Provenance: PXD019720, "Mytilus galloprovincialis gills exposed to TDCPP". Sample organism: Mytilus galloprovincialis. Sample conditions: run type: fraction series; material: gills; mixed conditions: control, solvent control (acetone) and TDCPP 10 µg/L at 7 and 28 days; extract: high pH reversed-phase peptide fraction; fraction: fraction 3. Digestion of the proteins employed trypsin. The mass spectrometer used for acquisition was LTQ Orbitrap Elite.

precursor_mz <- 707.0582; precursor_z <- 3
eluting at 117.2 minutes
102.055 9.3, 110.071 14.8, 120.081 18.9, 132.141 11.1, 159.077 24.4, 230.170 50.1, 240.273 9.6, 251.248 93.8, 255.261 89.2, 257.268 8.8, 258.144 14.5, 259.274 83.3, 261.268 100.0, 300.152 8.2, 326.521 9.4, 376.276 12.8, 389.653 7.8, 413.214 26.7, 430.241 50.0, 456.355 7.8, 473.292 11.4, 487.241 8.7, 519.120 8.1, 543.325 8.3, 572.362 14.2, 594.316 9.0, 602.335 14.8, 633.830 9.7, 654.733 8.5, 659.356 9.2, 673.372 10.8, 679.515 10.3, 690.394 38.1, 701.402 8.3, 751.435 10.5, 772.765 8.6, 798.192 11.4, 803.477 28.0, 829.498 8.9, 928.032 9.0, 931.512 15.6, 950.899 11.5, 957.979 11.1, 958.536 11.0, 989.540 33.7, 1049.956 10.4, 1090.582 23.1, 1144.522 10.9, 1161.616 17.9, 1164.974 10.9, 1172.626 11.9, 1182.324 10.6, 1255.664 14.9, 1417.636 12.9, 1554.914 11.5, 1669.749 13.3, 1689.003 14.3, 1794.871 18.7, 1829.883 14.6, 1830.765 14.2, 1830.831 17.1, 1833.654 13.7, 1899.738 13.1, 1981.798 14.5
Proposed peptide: TGVVK[TMT6plex]DEATGELFIPASR
Confidence: 0.99
Molecular formula: C91[13C]4H156N23[15N]O30; Theoretical neutral mass: 2118.1524 Da; Precursor mass error: +0.2 ppm; Intensity explained: 35%; Bond coverage: 10 of 17; Precursor neutral mass: 2118.153 Da; Residues whose order the peaks leave open: T1-G2, V4-D6, G10-E11, P15-R18
Ion assignments:
102.055 9.3 [E immonium], 110.071 14.8 [none], 120.081 18.9 [F immonium], 132.141 11.1 [none], 159.077 24.4 [b2], 230.170 50.1 [whole tag], 240.273 9.6 [none], 251.248 93.8 [none], 255.261 89.2 [none], 257.268 8.8 [none], 258.144 14.5 [b3], 259.274 83.3 [none], 261.268 100.0 [none], 300.152 8.2 [int(GEL)], 326.521 9.4 [none], 376.276 12.8 [none], 389.653 7.8 [none], 413.214 26.7 [y4-NH3], 430.241 50.0 [y4], 456.355 7.8 [none], 473.292 11.4 [none], 487.241 8.7 [none], 519.120 8.1 [none], 543.325 8.3 [y5], 572.362 14.2 [int(VK[TMT6plex]D)], 594.316 9.0 [none], 602.335 14.8 [int(K[TMT6plex]DE)], 633.830 9.7 [none], 654.733 8.5 [none], 659.356 9.2 [none], 673.372 10.8 [y6-NH3], 679.515 10.3 [none], 690.394 38.1 [y6], 701.402 8.3 [int(VK[TMT6plex]DE)], 751.435 10.5 [none], 772.765 8.6 [none], 798.192 11.4 [none], 803.477 28.0 [y7], 829.498 8.9 [b6], 928.032 9.0 [none], 931.512 15.6 [y15(2+)], 950.899 11.5 [none], 957.979 11.1 [none], 958.536 11.0 [b7], 989.540 33.7 [y9], 1049.956 10.4 [none], 1090.582 23.1 [y10], 1144.522 10.9 [none], 1161.616 17.9 [y11], 1164.974 10.9 [none], 1172.626 11.9 [none], 1182.324 10.6 [none], 1255.664 14.9 [none], 1417.636 12.9 [none], 1554.914 11.5 [none], 1669.749 13.3 [none], 1689.003 14.3 [none], 1794.871 18.7 [none], 1829.883 14.6 [none], 1830.765 14.2 [none], 1830.831 17.1 [none], 1833.654 13.7 [none], 1899.738 13.1 [none], 1981.798 14.5 [none]